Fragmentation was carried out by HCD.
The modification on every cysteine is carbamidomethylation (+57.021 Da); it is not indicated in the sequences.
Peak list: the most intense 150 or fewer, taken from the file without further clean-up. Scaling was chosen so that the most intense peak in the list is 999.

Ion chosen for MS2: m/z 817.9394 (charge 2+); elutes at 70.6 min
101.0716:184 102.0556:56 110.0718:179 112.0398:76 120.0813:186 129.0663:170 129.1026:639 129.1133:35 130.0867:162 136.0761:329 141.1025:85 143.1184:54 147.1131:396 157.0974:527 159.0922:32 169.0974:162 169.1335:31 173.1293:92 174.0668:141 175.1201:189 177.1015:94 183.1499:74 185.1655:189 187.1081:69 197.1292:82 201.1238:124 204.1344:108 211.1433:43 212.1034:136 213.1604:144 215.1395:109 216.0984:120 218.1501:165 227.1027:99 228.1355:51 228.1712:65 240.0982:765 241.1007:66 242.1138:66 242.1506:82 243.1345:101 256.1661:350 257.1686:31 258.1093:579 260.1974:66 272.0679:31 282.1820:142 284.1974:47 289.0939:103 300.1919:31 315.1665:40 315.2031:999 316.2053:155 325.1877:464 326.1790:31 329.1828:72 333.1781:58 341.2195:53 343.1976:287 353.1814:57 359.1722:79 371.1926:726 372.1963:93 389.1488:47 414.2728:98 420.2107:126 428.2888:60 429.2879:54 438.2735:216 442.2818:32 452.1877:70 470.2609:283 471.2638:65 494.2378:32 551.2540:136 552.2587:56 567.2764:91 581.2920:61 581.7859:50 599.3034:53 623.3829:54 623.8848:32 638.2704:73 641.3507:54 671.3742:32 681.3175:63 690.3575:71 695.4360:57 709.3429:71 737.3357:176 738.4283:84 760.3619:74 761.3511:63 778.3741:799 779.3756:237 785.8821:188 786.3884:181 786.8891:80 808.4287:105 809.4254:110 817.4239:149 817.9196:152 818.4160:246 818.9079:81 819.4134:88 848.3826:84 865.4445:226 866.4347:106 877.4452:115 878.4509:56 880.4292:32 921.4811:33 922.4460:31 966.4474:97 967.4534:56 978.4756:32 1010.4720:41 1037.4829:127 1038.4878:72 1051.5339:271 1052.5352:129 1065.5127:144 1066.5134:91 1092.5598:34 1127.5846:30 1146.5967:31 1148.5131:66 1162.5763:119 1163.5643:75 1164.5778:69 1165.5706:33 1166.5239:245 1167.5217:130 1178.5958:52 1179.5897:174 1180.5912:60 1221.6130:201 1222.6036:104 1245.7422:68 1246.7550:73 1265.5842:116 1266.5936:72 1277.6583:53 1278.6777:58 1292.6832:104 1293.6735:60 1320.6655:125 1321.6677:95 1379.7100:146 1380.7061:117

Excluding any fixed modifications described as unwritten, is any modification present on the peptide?
Yes. Modification entry: carbamylation on the N-terminus.

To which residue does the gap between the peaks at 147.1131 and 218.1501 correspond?
The residue matching the gap of 71.0370 is alanine (A), residue mass 71.0371.

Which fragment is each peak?
315.20 [y3]; 129.10 [a1]; 157.10 [b1]; 325.19 [b3-H2O]; 147.11 [y1]; 256.17 [b2]; 343.20 [b3]; 1051.53 [y9]; 438.27 [b4-H2O]; 1221.61 [b10]; 101.07 [Q immonium]; 110.07 [H immonium]; 1179.59 [y10]; 218.15 [y2]; 130.09 [y1-NH3]; 316.21 [y3 isotope]; 1379.71 [y12]; 282.18 [internal-VSL-H2O]; 1052.54 [y9 isotope]; 1320.67 [b11]; 201.12 [y2-NH3]; 1162.58 [y10-NH3]; 1380.71 [y12 isotope]; 809.43 [precursor-NH3 2+]; 808.43 [y7]; 1292.68 [y11]; 414.27 [y4]; 1321.67 [b11 isotope]; 329.18 [internal-SLQ]; 690.36 [y12 2+]; 452.19 [internal-GHQE]; 228.17 [a2]; 581.29 [y10-H2O 2+]; 1180.59 [y10 isotope]; 102.06 [E immonium]; 581.79 [y10-NH3 2+]; 1092.56 [b9]; 671.37 [y6]; 159.09 [W immonium]; 494.24 [internal-HQEV]; 257.17 [b2 isotope]; 300.19 [internal-VSL]

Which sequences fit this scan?
(carb)-LVSLQWGHQEVPAK (confident)

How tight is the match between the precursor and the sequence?
Compared with the calculated m/z (817.9361), the error amounts to +4.0 ppm.

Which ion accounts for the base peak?
That peak, m/z 315.2031, is y3: the last 3 residues (PAK), charge 1+.

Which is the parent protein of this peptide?
Acyl-coenzyme A synthetase ACSM2A, mitochondrial (ACSM2A, Q08AH3), residues 30 to 43 (not unique: other genes encoding it, 1).